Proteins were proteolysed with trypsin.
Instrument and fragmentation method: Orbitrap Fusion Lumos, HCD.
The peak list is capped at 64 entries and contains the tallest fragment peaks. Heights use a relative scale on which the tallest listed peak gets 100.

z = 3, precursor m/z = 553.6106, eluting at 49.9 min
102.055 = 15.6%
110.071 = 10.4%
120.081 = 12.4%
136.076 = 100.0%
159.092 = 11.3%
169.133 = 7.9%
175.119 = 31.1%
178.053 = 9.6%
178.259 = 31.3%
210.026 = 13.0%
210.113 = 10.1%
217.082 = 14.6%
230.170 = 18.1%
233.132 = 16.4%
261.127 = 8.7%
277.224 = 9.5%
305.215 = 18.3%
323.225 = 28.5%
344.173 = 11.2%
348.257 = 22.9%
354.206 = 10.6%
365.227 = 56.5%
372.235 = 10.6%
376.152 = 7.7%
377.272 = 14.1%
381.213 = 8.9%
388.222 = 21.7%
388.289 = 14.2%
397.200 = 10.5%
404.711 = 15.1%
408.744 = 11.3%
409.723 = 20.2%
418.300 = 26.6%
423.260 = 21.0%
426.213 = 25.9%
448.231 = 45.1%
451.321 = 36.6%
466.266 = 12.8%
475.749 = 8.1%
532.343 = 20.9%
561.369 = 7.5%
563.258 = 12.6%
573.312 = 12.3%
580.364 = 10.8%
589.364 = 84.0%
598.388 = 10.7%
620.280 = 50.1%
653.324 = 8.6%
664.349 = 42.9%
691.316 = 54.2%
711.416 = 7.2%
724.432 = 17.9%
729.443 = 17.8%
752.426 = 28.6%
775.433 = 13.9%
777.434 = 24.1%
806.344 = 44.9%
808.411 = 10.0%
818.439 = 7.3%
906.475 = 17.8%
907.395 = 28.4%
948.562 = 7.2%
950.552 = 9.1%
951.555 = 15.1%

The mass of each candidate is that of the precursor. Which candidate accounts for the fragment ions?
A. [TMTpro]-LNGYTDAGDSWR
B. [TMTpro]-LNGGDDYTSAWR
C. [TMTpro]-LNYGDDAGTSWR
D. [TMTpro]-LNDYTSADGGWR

Result: A, [TMTpro]-LNGYTDAGDSWR.

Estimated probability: 99%
Ion assignments: 175.119 -> y1; 448.231 -> y3; 563.258 -> y4; 620.280 -> y5; 691.316 -> y6; 806.344 -> y7; 907.395 -> y8; 418.300 -> b1; 532.343 -> b2; 589.364 -> b3; 752.426 -> b4; 344.173 -> y2-NH3; 561.369 -> a3; 724.432 -> a4; 217.082 -> int(TD); 136.076 -> imm(Y); 159.092 -> imm(W); 305.215 -> intact tag